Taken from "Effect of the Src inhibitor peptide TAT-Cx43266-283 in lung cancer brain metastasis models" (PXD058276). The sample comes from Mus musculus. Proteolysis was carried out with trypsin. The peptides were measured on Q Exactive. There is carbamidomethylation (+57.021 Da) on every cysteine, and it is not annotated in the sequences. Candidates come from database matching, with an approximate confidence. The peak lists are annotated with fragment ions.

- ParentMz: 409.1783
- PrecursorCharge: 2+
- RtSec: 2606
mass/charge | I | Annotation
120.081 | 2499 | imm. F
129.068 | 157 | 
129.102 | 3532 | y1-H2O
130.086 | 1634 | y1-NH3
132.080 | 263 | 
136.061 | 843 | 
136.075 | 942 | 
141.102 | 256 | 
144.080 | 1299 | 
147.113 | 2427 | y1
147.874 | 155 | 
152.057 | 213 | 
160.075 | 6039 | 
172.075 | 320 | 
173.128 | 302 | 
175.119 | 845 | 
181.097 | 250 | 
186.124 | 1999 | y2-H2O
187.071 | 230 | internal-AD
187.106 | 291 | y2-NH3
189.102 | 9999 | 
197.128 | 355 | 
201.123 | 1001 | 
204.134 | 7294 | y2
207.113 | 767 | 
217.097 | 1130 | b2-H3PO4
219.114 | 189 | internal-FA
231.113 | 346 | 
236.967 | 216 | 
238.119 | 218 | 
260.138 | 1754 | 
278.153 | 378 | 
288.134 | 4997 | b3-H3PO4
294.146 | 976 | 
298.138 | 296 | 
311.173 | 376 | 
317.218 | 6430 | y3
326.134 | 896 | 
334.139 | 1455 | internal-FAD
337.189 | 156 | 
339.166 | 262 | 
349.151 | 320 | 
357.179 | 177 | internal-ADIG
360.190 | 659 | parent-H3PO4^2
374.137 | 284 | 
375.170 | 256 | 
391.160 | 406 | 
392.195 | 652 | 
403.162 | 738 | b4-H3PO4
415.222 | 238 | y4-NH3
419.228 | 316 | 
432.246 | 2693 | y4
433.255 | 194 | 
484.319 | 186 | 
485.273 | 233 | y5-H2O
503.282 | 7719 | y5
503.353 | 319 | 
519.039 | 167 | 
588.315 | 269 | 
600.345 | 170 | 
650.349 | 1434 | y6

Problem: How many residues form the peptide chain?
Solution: 7 amino acid residues.

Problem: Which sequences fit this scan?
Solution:
1. S[Phospho]FADIGK [99%]

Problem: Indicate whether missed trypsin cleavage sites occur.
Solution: No, none.

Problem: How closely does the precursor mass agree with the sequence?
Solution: From the calculated m/z, 409.1782, an error of +0.2 ppm follows.